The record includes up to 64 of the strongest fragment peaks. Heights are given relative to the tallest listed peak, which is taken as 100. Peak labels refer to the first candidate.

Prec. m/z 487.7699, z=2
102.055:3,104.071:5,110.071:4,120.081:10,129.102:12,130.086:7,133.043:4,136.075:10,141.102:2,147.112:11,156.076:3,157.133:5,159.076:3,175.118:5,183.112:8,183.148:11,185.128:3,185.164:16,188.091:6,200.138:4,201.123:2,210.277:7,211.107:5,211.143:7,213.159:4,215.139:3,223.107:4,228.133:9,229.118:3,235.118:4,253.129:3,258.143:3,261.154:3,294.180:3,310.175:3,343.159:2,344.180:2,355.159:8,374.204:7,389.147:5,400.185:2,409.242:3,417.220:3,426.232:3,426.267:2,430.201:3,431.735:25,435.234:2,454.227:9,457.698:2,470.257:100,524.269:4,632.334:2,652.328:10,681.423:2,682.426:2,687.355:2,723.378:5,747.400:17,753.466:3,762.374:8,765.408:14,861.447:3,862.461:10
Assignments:
y1 +K	147.112
y2 +F	294.180
y4++ +QV	261.154
y6 +PE	747.400
y6++	374.204
y7 +N	861.447
b2 +LN	228.133
b4 +PE	454.227
y1-H2O	129.102
y1-NH3	130.086
y5-H2O	632.334
b2-NH3	211.107
a2	200.138
a4	426.232
imm(E)	102.055
imm(F)	120.081
Best hit: LNPEQVFK (prob. 95%)
Elemental formula: C45H71N11O13 | Calculated mass: 973.5233 Da | Precursor error: +2.0 ppm | Explained intensity: 24% | Bond coverage: 5 of 7 | Order not shown by the fragments: P3-E4, Q5-V6

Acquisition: Species: Actinia fragacea. Proteins were cut into peptides with trypsin. Mass spectrometer: Q Exactive HF.